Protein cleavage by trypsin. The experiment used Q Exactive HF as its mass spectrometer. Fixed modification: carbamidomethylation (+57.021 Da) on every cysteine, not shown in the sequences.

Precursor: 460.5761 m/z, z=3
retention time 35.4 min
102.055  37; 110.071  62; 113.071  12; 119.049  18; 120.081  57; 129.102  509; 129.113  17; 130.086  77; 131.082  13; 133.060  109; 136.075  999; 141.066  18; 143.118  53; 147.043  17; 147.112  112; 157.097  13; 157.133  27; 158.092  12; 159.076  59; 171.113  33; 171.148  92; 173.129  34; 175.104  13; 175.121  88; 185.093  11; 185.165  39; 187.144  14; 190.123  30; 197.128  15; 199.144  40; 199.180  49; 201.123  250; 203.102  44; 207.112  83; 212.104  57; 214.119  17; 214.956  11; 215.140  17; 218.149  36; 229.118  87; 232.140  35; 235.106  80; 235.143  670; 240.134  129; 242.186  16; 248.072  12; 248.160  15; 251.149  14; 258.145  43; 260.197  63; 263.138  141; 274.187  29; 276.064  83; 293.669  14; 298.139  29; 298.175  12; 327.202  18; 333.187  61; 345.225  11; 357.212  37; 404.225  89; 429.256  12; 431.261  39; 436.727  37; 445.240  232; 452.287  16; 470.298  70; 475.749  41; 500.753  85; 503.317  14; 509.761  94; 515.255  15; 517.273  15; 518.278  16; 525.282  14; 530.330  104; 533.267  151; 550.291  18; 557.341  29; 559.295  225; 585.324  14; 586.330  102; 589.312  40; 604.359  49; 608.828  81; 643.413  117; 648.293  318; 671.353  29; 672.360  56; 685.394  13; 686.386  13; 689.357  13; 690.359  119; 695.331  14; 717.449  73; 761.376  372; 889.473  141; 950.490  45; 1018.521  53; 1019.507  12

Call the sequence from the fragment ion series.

The precursor is at m/z 460.5761, its charge is 3+, and its neutral mass is 1378.706 Da.

From the C-terminus, the y series, with water plus one proton (19.018) as its origin:
y1 175.121: +156.103 = R
y2 232.140: +57.019 = G
y3 333.187: +101.047 = T
y4 404.225: +71.038 = A
y5 533.267: +129.042 = E
y6 648.293: +115.026 = D
y7 761.376: +113.083 = L/I
y8 889.473: +128.097 = K
y9 1018.521: +129.048 = E
Interval from the last y ion to the full peptide (MH+): 361.19 = a stretch of undetermined residues

So far the sequence reads <361.19>EKLDEATGR, with masses in place of the unread parts. Leu and Ile weigh the same, so both are written L.

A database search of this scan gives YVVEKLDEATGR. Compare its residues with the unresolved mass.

The gap of 361.19 is YVV, calculated 361.200.
Calculated mass 1378.709 Da; observed 1378.706 Da.

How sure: 0.99
Interpreted peaks: 136.08 imm. Y, 235.14 a2, 761.38 y7, 648.29 y6, 201.12 int(VE-CO), 445.24 y8++, 559.30 y10++, 533.27 y5, 889.47 y8, 263.14 b2, 240.13 int(EK-H2O), 690.36 prec++, 509.76 y9++, 171.15 int(VV-CO), 404.23 y4, 175.12 y1, 229.12 int(VE), 500.75 y9-H2O++, 608.83 y11++, 470.30 int(VEKL), 333.19 y3, 159.08 int(TG), 1018.52 y9, 258.15 int(EK), 199.14 int(VV), 436.73 y8-NH3++, 102.06 imm. E, 357.21 int(VEK), 232.14 y2, 141.07 int(TG-H2O), 550.29 y10-H2O++, 129.11 imm. R, 242.19 int(KL), 515.26 y5-H2O, 131.08 int(TG-CO), 158.09 y1-NH3